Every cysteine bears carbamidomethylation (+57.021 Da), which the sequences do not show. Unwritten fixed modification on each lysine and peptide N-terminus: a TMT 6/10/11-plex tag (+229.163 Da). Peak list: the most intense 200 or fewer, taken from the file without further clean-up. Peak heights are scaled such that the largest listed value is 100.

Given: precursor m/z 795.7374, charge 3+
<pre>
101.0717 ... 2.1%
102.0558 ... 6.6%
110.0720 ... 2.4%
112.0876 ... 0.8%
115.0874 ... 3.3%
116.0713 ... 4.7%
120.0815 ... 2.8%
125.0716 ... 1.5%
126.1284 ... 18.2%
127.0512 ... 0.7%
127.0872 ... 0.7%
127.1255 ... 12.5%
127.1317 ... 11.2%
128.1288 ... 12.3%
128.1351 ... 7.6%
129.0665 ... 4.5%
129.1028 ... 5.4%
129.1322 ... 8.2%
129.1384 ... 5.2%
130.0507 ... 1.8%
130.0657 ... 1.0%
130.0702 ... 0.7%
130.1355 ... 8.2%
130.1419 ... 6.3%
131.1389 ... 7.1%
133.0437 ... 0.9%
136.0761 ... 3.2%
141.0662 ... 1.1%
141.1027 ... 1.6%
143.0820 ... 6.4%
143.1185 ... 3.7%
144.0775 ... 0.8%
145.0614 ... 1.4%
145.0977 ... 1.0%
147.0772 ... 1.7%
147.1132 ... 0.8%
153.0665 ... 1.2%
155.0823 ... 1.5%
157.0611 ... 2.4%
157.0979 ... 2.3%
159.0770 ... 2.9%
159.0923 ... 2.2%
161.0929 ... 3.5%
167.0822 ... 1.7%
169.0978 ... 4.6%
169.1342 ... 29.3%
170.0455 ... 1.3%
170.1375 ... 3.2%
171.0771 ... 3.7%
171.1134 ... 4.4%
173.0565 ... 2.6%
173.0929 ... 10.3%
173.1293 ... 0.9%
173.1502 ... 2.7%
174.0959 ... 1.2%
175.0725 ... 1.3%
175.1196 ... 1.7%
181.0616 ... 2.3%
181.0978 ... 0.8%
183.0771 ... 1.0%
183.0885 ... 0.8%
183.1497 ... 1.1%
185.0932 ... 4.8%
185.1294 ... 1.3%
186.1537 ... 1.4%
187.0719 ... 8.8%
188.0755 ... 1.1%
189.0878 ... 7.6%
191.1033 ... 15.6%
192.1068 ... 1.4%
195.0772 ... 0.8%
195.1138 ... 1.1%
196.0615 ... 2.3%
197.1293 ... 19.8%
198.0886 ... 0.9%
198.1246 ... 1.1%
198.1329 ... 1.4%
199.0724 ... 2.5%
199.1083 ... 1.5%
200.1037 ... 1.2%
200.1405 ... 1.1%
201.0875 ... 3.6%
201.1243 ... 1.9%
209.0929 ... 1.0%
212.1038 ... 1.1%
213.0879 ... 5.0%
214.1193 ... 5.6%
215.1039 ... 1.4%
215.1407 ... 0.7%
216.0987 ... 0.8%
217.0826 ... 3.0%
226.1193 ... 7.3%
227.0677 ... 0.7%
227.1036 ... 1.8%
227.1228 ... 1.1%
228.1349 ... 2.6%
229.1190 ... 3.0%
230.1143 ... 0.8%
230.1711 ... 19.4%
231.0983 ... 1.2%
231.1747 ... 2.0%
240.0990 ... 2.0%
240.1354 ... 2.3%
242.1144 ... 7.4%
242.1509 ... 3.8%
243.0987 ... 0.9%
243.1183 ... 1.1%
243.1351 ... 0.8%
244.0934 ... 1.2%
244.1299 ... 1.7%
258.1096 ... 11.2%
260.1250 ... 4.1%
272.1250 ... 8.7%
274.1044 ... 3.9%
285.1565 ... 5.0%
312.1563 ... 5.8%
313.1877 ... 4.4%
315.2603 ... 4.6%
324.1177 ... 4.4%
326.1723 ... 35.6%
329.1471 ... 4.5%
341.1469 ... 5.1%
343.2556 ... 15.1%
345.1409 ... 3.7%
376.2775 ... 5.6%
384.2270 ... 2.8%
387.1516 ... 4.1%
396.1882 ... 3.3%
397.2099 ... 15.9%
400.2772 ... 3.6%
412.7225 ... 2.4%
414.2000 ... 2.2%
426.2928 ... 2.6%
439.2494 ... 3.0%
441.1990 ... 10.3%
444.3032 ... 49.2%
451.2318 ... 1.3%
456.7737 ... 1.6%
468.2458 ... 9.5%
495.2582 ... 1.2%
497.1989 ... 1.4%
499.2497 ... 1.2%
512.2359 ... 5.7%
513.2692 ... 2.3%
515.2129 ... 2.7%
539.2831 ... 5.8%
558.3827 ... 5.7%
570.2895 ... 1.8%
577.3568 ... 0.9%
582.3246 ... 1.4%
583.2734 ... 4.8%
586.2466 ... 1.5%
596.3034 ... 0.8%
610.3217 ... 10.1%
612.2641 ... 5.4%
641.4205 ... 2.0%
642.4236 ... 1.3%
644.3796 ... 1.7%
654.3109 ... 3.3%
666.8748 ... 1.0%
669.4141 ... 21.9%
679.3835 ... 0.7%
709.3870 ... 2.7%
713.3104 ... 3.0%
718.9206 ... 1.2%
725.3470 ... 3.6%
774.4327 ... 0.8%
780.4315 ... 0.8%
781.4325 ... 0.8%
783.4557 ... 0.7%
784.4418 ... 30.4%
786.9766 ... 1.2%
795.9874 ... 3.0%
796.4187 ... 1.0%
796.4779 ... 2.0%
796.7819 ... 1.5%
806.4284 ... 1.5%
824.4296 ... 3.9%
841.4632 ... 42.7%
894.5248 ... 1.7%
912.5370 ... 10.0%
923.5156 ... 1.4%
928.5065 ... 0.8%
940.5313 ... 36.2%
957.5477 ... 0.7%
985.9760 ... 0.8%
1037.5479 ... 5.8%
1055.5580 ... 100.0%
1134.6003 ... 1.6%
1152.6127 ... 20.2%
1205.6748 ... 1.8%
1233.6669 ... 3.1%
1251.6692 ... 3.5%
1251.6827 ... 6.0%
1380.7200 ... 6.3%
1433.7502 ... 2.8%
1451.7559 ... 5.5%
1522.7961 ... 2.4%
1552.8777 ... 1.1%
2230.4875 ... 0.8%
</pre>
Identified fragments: 101.07 is imm(Q), 102.06 is imm(E), 115.09 is internal AA-CO, 126.13 is reporter ion, 127.13 is reporter ion, 127.13 is reporter ion, 128.13 is reporter ion, 128.14 is reporter ion, 129.07 is internal AG, 129.10 is internal GV-CO, 129.13 is reporter ion, 129.14 is reporter ion, 130.14 is reporter ion, 130.14 is reporter ion, 131.14 is reporter ion, 143.08 is internal AA, 143.12 is internal AV-CO, 145.06 is internal DG-CO, 147.08 is internal SS-CO, 157.06 is internal SS-H2O, 157.10 is internal GV, 159.08 is internal GE-CO, 161.09 is internal ST-CO, 169.13 is internal PV-CO, 170.14 is internal PV-CO 13C, 171.08 is internal ST-H2O, 171.11 is internal AV, 173.06 is internal DG, 173.09 is y2-H2O, 174.10 is y2-H2O 13C, 175.07 is internal SS, 181.10 is internal TP-H2O, 183.08 is internal EA-H2O, 185.09 is internal DP-CO, 187.07 is internal GE, 188.08 is internal GE 13C, 189.09 is internal ST, 191.10 is y2, 192.11 is y2 13C, 197.13 is internal PV, 198.12 is internal PQ-CO, 198.13 is internal PV 13C, 199.07 is internal ES-H2O, 199.11 is internal TP, 201.09 is internal EA, 201.12 is internal VE-CO, 213.09 is internal DP, 214.12 is internal AAA, 215.10 is internal VD, 216.10 is internal QD-CO, 217.08 is internal ES, 226.12 is internal PQ, 227.12 is internal PQ 13C, 228.13 is internal VAG, 229.12 is internal VE, 230.17 is cleaved tag, 231.17 is cleaved tag 13C, 240.10 is internal AGE-H2O, 242.15 is internal AAV, 244.09 is internal QD, 258.11 is internal AGE, 260.13 is y3-H2O, 272.13 is internal DGV, 274.10 is internal GES, 285.16 is internal AAAA, 312.16 is internal VDP, 313.19 is internal AAAV, 315.26 is a1, 326.17 is internal PVE, 341.15 is internal PQD, 343.26 is b1, 345.14 is internal AGES, 387.15 is internal DGVD, 397.21 is internal PVEA, 426.29 is b2-H2O, 441.20 is internal DPVE, 444.30 is b2, 468.25 is internal PVEAA, 539.28 is internal PVEAAA, 612.26 is internal PQDGVD, 641.42 is a4, 642.42 is a4 13C, 669.41 is b4, 784.44 is b5, 824.43 is b6-NH3, 841.46 is b6, 912.54 is a7, 940.53 is b7, 1037.55 is b8-H2O, 1055.56 is b8, 1134.60 is b9-H2O, 1152.61 is b9, 1233.67 is b10-H2O, 1251.68 is b10, 1380.72 is b11, 1433.75 is b12-H2O, 1451.76 is b12, 1522.80 is b13
Peptide call: ITPQDGVDPVEAAAAVAGESSTA, probability 99%
Elemental formula: C98[13C]4H166N25[15N]O39
Calculated mass: 2384.1910 Da
Error: -0.3 ppm
Share of listed intensity explained: 81%
Cleavages seen: 13 of 22
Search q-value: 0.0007
Measured neutral mass: 2384.190 Da
Specificity: one end was not made by the enzyme

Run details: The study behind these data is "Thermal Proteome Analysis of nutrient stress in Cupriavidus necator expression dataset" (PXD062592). This one is from Cupriavidus necator H16. Sample conditions: strain: H16; material: cells. The enzyme used for digestion was trypsin. Acquisition instrument: Q Exactive. Charge deconvolution was applied to those fragments whose charge was readable.